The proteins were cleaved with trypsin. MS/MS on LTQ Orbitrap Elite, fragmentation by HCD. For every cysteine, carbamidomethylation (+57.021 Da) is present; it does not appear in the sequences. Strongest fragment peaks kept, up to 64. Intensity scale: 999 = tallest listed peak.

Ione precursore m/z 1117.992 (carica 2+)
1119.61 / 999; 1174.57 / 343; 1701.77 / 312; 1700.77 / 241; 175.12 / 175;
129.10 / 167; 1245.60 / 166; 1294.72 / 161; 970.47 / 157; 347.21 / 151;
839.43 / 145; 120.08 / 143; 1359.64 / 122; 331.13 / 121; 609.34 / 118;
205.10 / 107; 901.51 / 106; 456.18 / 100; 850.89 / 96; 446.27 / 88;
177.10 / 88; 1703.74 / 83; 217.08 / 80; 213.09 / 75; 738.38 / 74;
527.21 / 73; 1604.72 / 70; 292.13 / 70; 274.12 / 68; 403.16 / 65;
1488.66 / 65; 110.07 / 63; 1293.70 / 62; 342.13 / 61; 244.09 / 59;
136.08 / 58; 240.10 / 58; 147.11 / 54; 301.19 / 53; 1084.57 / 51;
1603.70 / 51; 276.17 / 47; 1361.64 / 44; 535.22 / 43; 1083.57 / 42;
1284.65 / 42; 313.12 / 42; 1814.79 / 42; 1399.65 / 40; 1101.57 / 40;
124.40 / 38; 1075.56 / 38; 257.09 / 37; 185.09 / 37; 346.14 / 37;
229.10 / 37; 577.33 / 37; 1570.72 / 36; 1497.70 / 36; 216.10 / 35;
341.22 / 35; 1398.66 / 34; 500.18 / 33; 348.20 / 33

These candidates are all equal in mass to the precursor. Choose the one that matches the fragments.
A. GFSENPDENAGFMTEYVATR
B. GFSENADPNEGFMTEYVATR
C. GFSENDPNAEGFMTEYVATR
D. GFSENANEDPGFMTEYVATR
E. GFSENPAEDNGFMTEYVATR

A, that is, GFSENPDENAGFMTEYVATR.

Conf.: secure, 99%
Labelled peaks: 175.12 (y1); 276.17 (y2); 347.21 (y3); 446.27 (y4); 609.34 (y5); 738.38 (y6); 839.43 (y7); 970.47 (y8); 1174.57 (y10); 1245.60 (y11); 1359.64 (y12); 1603.70 (y14); 1700.77 (y15); 850.89 (y15^2); 1814.79 (y16); 205.10 (b2); 292.13 (b3); 535.22 (b5); 274.12 (b3-H2O); 403.16 (b4-H2O); 177.10 (a2); 185.09 (internal-PD-CO); 213.09 (internal-PD); 216.10 (internal-EN-CO); 217.08 (internal-SE); 244.09 (internal-EN); 313.12 (internal-SEN-H2O); 331.13 (internal-SEN); 342.13 (internal-PDE); 456.18 (internal-ENPD); 120.08 (immonium F); 136.08 (immonium Y); 1701.77 (y15 M+1)